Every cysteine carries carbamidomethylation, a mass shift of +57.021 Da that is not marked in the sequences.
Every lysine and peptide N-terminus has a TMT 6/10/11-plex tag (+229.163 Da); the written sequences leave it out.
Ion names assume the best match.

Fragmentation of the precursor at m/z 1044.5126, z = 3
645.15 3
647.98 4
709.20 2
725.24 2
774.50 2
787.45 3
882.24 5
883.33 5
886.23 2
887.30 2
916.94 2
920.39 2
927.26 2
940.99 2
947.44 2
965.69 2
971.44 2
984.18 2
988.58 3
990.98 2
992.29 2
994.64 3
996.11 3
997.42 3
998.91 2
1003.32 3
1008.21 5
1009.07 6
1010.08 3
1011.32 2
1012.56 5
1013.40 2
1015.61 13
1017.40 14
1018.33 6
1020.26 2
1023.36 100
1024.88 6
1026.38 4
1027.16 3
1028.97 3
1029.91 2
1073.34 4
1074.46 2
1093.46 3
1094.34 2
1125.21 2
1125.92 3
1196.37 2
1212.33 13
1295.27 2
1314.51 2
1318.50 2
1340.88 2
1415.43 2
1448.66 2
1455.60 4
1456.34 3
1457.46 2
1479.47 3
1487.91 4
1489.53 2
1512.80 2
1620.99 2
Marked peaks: 1212.33 [b17++]; 882.24 [b5+]; 1455.60 [y9+]; 709.20 [y5+]
Peptide matches:
1. TYSWDNAQVILVGNKCDM[+15.9949]EEER [90%]
Chemical formula: C128[13C]8H213N33[15N]2O45S2; Calculated monoisotopic mass: 3130.5105 Da; Explained intensity: 8%; Protein match: Ras-related protein Rab-3B (RAB3B, P20337); Position in protein: 122-143; Species: Homo sapiens; Order not fixed by the main ion series: T1-D5, N6-G13, N14-D17, M18-R22

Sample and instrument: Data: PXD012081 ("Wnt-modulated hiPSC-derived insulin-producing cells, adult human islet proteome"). Species: Homo sapiens. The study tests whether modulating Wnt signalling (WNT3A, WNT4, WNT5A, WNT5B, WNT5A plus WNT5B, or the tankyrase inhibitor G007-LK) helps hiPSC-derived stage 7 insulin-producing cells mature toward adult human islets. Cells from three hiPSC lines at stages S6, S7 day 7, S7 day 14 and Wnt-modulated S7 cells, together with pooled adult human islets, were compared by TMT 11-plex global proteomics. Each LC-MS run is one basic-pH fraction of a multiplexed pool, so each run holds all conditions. Recorded for this sample: run type: fraction series; material: hiPSC-derived pancreatic endocrine cells and adult pancreatic islets (mixed in TMT pool); extract: basic pH reversed-phase peptide fraction. For digestion, trypsin was used. The mass spectrometer used was Orbitrap Fusion, with CID as the fragmentation method. The fragment scans are low resolution (about ±0.5 m/z).